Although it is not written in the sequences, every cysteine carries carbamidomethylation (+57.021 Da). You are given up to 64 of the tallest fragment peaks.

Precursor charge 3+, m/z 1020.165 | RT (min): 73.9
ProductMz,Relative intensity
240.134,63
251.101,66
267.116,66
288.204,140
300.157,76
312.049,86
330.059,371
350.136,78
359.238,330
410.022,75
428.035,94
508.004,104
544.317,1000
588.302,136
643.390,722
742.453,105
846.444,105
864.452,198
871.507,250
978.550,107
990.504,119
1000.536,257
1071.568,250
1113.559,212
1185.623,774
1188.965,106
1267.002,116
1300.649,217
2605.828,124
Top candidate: AGIDHGLTVIDTAEMYADGGAEEVVGQAIR (confidence 90%)
Formula: C130H208N36O47S | Intensity explained: 71% | Bonds covered: 11 of 29 | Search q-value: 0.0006
Marked peaks:
mz,ion
544.317,y5
1185.623,y12
643.390,y6
359.238,y3
1000.536,y9
871.507,y8
1071.568,y10
1300.649,y13
864.452,b9
288.204,y2
588.302,b12-H2O(2+)
742.453,y7
846.444,b9-H2O

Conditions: The peptides come from proteins digested with trypsin.